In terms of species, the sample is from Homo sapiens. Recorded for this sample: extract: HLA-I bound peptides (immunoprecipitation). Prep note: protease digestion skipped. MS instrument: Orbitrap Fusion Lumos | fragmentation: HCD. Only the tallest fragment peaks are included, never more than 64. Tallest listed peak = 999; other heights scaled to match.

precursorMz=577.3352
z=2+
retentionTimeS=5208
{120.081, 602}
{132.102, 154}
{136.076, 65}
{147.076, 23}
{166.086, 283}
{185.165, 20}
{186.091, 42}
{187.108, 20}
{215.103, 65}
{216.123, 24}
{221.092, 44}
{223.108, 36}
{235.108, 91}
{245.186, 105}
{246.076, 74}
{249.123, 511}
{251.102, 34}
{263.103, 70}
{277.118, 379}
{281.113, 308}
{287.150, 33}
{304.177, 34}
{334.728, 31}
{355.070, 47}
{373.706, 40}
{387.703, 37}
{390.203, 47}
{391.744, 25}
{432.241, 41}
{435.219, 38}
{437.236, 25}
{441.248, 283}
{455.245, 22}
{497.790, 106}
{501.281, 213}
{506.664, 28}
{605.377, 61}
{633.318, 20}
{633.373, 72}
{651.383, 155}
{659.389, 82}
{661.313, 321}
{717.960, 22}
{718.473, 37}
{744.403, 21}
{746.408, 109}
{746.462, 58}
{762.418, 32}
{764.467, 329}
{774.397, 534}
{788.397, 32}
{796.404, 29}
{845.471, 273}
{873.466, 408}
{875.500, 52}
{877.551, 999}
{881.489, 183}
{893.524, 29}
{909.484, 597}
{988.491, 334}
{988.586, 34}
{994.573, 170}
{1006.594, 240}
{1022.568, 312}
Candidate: FELLRSYLL [high]
Calculated monoisotopic mass: 1152.6543 Da
Precursor error: +1.3 ppm
Matched intensity: 54%
Cleavages seen: 7 of 8
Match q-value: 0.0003
Source protein: Sorting nexin-4 (SNX4, O95219)
Observed mass: 1152.656 Da
Residues the ladder does not order: S6-Y7
Annotation: imm(F) = 120.08, y1+ = 132.10, imm(Y) = 136.08, int. SY-CO = 223.11, y2+ = 245.19, a2+ = 249.12, int. SY = 251.10, b2+ = 277.12, b3+ = 390.20, b7++ = 455.25, y5-H2O+ = 633.37, y5+ = 651.38, b5+ = 659.39, y6-H2O+ = 746.46, y6+ = 764.47, y7+ = 877.55, a7+ = 881.49, b7+ = 909.48, y8-H2O+ = 988.59, a8+ = 994.57, y8+ = 1006.59, b8+ = 1022.57
Likely interfering peptide: FRMPELVDF, 2+, precursor 577.29. Ions: y1+ = 166.09, y2+ = 281.11, b2+ = 304.18, b3+ = 435.22, b5+ = 661.31, b6+ = 774.40, b7+ = 873.47, b8+ = 988.49